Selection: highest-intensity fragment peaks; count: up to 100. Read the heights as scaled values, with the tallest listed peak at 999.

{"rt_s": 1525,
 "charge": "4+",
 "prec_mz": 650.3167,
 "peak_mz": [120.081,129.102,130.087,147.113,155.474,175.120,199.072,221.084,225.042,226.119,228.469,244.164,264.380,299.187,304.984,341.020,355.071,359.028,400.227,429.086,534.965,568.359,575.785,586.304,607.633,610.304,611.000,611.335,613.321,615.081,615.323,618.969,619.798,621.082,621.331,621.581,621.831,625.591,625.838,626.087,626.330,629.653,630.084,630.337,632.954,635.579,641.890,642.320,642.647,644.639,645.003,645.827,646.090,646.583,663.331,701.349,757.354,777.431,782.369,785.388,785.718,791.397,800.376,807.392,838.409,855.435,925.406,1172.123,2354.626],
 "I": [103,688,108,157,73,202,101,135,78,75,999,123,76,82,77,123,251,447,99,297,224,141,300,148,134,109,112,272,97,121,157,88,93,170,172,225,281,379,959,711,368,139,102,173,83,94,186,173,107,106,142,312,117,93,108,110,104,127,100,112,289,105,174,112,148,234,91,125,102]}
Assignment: ALRVQQSSESSTSSPSQHEATPGAR, highly likely
Modified residues: none
Elemental formula: C104H172N36O42
Backbone bonds with an ion: 7 of 24
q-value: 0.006
Neutral mass: 2597.238 Da
Peak assignments:
| m/z | ion |
|---|---|
| 175.120 | y1 |
| 400.227 | y4 |
| 568.359 | b5 |
| 575.785 | y11(2+) |
| 610.304 | y12-H2O(2+) |
| 645.827 | p-H2O(4+) |
| 701.349 | y7 |
| 800.376 | y16(2+) |
| 838.409 | y8 |

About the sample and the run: Sample organism: Homo sapiens. Digest: trypsin. The instrument was Orbitrap Exploris 480, and the fragmentation method was HCD.